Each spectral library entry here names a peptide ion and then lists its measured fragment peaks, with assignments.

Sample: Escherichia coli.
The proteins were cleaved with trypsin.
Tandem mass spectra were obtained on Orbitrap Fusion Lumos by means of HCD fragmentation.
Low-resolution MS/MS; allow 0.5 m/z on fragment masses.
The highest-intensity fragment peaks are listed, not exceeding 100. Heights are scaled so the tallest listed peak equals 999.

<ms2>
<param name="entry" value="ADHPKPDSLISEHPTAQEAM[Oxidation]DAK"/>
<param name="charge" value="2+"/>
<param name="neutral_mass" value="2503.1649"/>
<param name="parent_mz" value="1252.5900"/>
<mz>110.22 129.20 130.22 156.06 175.19 188.23 218.28 226.24 227.19 235.19 245.16 262.25 263.18 284.23 296.22 300.15 306.20 324.20 325.13 333.23 345.22 355.31 363.26 398.28 413.24 416.26 421.24 438.26 455.29 468.25 480.22 487.27 524.20 526.27 527.26 531.30 549.30 550.26 551.25 552.31 598.29 616.33 638.35 680.33 682.37 744.44 751.43 752.38 761.41 796.35 815.40 839.46 851.46 879.42 880.41 881.41 913.48 916.39 946.67 947.53 950.60 967.49 968.57 977.71 978.63 1010.79 1013.46 1014.49 1015.59 1020.42 1059.31 1060.18 1074.56 1076.53 1077.49 1078.44 1091.63 1104.53 1105.53 1112.69 1118.87 1127.80 1150.60 1151.53 1160.32 1188.60 1189.66 1208.52 1209.56 1211.70 1217.56 1220.79 1221.64 1234.56 1235.56 1236.55 1290.58 1367.65 1427.62 1428.59</mz>
<intensity>126 268 51 95 125 67 126 561 127 159 56 999 309 72 54 54 259 587 105 63 153 62 66 58 77 80 80 69 57 75 72 127 51 85 73 48 153 53 100 59 88 87 54 60 59 56 86 65 95 56 65 61 62 106 93 67 51 53 90 59 51 59 49 71 92 66 296 147 62 58 171 81 74 50 196 153 75 111 74 81 53 76 105 66 54 58 155 72 62 52 49 179 139 183 253 55 55 49 88 63</intensity>
<ion>"H immonium" "y1-H2O" "" "" "" "" "y2" "" "" "" "" "" "" "" "a3" "" "b3-H2O" "b3" "" "y3" "" "" "" "" "" "" "b4" "" "" "" "y4" "" "" "" "" "b5-H2O" "b5" "b5 M+1" "y5" "" "" "" "" "y6" "" "b7-NH3" "" "" "b7" "" "" "" "" "y8" "" "" "" "" "" "" "" "" "" "" "y18(2+)" "" "" "" "" "" "" "" "b10" "" "y10" "y10 M+1" "" "" "" "" "" "" "y21-H2O(2+)" "" "" "" "" "" "" "" "" "" "" "" "" "" "b12" "" "b13" "b13 M+1"</ion>
</ms2>
Conf.: 0.99

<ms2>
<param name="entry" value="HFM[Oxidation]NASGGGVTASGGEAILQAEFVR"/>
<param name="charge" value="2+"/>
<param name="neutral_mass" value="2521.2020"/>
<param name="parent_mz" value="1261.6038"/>
<mz>110.27 120.22 129.18 136.07 137.14 138.14 147.24 151.97 155.18 157.21 169.09 170.11 175.25 185.12 186.14 188.24 197.20 212.25 226.20 240.15 243.13 255.18 256.20 257.12 258.22 269.19 276.18 283.25 284.17 285.12 286.08 291.24 303.18 311.20 312.13 325.20 326.15 330.14 341.17 350.20 351.18 368.20 369.19 372.17 378.42 384.27 396.20 397.29 421.30 426.21 429.25 432.21 439.20 441.32 470.13 479.23 480.11 482.30 485.22 488.33 503.21 512.36 513.35 525.25 526.32 531.29 539.29 543.24 546.13 550.30 553.25 570.21 584.37 585.34 586.34 617.26 621.37 622.29 639.16 641.23 679.47 721.39 749.41 811.41 828.23 862.45 974.38 975.66 1046.56 1153.54 1154.58 1229.79 1232.69 1243.55 1244.52 1289.73 1376.66 1377.73 1447.81 1549.75</mz>
<intensity>126 132 233 999 113 123 109 280 115 128 235 119 434 224 205 158 124 159 120 120 127 135 288 846 132 119 150 704 248 834 192 121 135 113 162 141 120 124 110 377 144 192 109 121 121 113 193 119 228 140 145 130 125 109 108 108 142 118 117 111 120 123 117 122 140 139 114 113 107 152 253 122 180 118 107 171 119 120 108 125 107 116 196 130 131 242 132 135 141 108 112 264 122 118 250 154 177 115 154 127</intensity>
<ion>"" "F immonium" "" "" "" "" "" "" "" "" "" "" "y1" "" "" "" "" "" "" "" "" "" "y2-H2O" "a2" "" "" "" "" "" "b2" "" "" "" "" "" "" "" "" "" "" "" "" "" "" "" "" "" "" "y3" "" "" "b3" "" "" "" "" "" "" "" "" "" "" "" "" "" "" "" "" "b4" "y4" "" "" "" "" "" "b5" "y5" "" "" "" "" "" "y6" "" "" "y7" "b10" "y8" "y9" "" "" "" "y11" "" "" "y12" "y13" "y13 M+1" "y14" ""</ion>
</ms2>
Conf.: 0.99

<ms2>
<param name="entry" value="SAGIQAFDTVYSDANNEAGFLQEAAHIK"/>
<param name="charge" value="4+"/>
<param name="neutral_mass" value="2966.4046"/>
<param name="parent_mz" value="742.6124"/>
<mz>120.19 129.20 130.19 131.20 136.13 147.18 157.14 159.09 169.22 171.14 175.24 183.19 185.22 187.15 197.16 199.20 200.15 201.17 211.16 213.15 215.21 216.14 217.14 226.24 228.16 229.14 233.22 235.24 242.23 244.13 296.22 298.26 299.26 300.26 301.20 329.26 341.18 358.24 367.23 370.19 387.23 397.26 398.26 440.25 441.29 468.28 483.38 485.14 486.25 494.31 500.30 510.29 514.33 528.31 529.26 539.33 545.32 563.30 599.41 612.33 657.42 668.39 669.59 671.17 675.44 698.51 700.29 710.51 713.59 714.48 715.38 725.38 739.64 770.59 771.67 774.61 778.42 779.40 796.42 813.35 814.46 843.07 854.43 855.41 856.39 873.40 874.46 881.49 891.47 904.65 908.41 909.47 910.49 923.52 953.61 1032.85 1113.59 1114.58 1184.61 1185.58</mz>
<intensity>454 341 118 145 999 173 166 135 154 140 182 177 182 130 191 197 147 504 120 127 129 172 182 180 192 319 138 120 125 159 122 127 155 125 170 141 125 122 122 137 123 194 159 151 132 199 124 120 171 205 137 120 120 151 120 197 146 167 195 119 173 247 136 118 126 118 131 132 120 219 160 170 118 127 227 123 124 132 176 126 150 121 201 164 124 143 127 130 130 136 118 205 128 123 134 138 310 203 235 172</intensity>
<ion>"F immonium" "y1-H2O" "" "" "Y immonium" "y1" "" "b2" "" "" "" "" "" "" "" "" "" "" "" "" "" "b3" "" "" "" "b5(2+)" "" "" "" "" "" "" "" "" "a4" "b4" "" "" "" "" "" "y3" "" "b5-NH3" "" "y4" "" "" "" "" "a6" "b6-H2O" "" "b6" "" "y5" "" "" "" "" "" "y6" "y6 M+1" "" "" "" "" "" "" "" "" "" "" "" "y14(2+)" "" "y7-H2O" "y7-NH3" "y7" "" "" "" "" "" "" "b9-H2O" "" "" "b9 or y8-H2O" "" "" "y8" "y8 M+1" "" "" "" "y10" "y10 M+1" "y11" "y11 M+1"</ion>
</ms2>
Conf.: 0.99

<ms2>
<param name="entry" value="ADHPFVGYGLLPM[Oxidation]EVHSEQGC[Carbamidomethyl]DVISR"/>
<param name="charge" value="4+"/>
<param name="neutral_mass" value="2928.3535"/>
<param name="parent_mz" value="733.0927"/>
<mz>120.22 129.23 136.18 175.26 185.28 186.25 187.26 201.29 221.27 229.29 235.24 243.28 244.28 245.26 262.27 299.28 300.31 306.33 310.24 324.27 374.25 375.26 381.42 409.43 438.38 445.40 458.61 473.31 474.41 478.35 515.44 518.38 532.58 540.33 546.37 566.32 568.37 569.38 575.54 581.50 582.30 587.65 589.34 610.42 625.47 635.50 644.53 645.53 667.40 668.42 682.41 683.46 693.75 706.44 709.83 724.35 725.36 749.48 759.03 778.38 796.43 799.70 806.45 807.48 831.77 840.09 848.60 849.48 871.55 872.43 880.64 881.66 887.54 905.56 916.49 917.46 924.53 925.37 934.42 935.46 944.45 945.43 946.41 968.48 972.51 1029.47 1030.50 1039.54 1057.50 1058.50 1059.52 1063.52 1064.50 1132.54 1150.52 1151.52 1152.51 1167.52 1287.52 1288.50</mz>
<intensity>205 304 585 211 130 160 230 168 137 109 178 118 109 289 221 116 115 144 152 231 239 204 115 131 128 121 166 249 350 115 133 126 109 109 147 150 188 190 137 136 142 450 178 146 128 162 317 111 279 119 168 121 153 135 129 250 154 136 137 137 135 119 328 153 111 195 834 296 155 120 999 369 116 110 112 121 113 110 198 135 653 424 133 181 130 166 130 128 538 322 130 197 113 155 389 271 145 243 390 217</intensity>
<ion>"F immonium" "" "Y immonium" "y1" "" "" "" "" "" "" "" "" "" "" "y2" "" "" "" "" "" "" "" "" "" "" "" "" "" "y4" "" "" "" "" "a5" "" "" "b5" "" "" "" "" "y15(3+)" "y5" "" "" "" "y11(2+)" "" "b6" "b6 M+1" "" "" "" "" "" "b7" "b7 M+1" "y6" "" "" "" "" "y7" "y7 M+1" "" "" "" "" "" "" "y15(2+)" "" "b8" "" "y8-H2O or a9" "y8-NH3" "" "" "y8" "y8 M+1" "b9" "b9 M+1" "" "" "" "" "" "b10-H2O" "b10" "b10 M+1" "" "y9" "y9 M+1" "" "y10" "y10 M+1" "" "" "y11" "y11 M+1"</ion>
</ms2>
Conf.: 0.99

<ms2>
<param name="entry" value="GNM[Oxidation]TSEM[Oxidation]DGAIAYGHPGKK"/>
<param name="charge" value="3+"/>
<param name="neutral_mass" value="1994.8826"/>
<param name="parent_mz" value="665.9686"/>
<mz>127.12 129.14 130.13 136.09 147.20 155.05 157.10 171.15 172.12 175.07 185.21 186.23 199.20 207.14 213.26 244.13 249.18 255.12 272.14 283.24 300.22 301.21 302.23 311.11 319.14 332.22 341.13 355.18 358.16 359.09 369.24 393.91 401.14 411.30 429.29 430.33 431.28 438.18 470.27 477.33 478.27 482.31 486.02 502.29 538.35 539.26 548.13 550.05 560.29 566.32 583.39 602.32 603.37 607.35 608.36 616.50 620.34 621.40 623.34 624.43 625.36 633.17 633.81 634.46 635.39 636.29 640.31 648.35 649.30 650.40 656.69 657.55 658.51 681.01 711.35 713.44 731.27 745.41 757.00 786.40 787.39 788.59 789.36 839.52 840.41 857.42 858.43 859.43 860.35 917.37 955.48 970.53 971.46 972.42 973.42 974.48 1018.43 1027.43 1133.45 1134.43</mz>
<intensity>72 228 84 145 109 88 67 260 217 247 84 72 122 64 84 68 64 61 81 220 65 168 63 62 119 77 94 86 77 101 87 102 85 77 952 181 100 69 63 64 95 63 103 71 67 67 66 92 66 90 64 323 127 107 61 64 377 82 258 112 127 95 999 831 91 62 138 263 198 104 77 129 89 78 67 66 76 64 110 322 149 121 89 95 63 494 306 68 75 139 74 180 112 73 61 96 101 66 203 136</intensity>
<ion>"" "" "" "Y immonium" "y1" "b2-NH3" "" "" "" "" "" "" "" "" "" "" "" "" "" "" "" "" "" "" "b3" "y3" "" "" "" "" "" "y7(2+)" "" "y4-H2O" "y4" "y4 M+1" "" "" "" "" "b9(2+)" "" "y9(2+)" "" "" "" "" "y11(2+)" "" "y5" "" "" "" "y12(2+)" "" "" "" "" "y6" "y6 M+1" "" "" "" "" "" "" "" "" "" "" "" "" "" "y13(2+)" "" "" "" "y14(2+)" "" "y7" "y7 M+1" "" "" "y16(2+) or y8-H2O" "" "y8" "y8 M+1" "" "" "" "" "y9" "y9 M+1" "" "" "" "" "" "" ""</ion>
</ms2>
Conf.: 0.99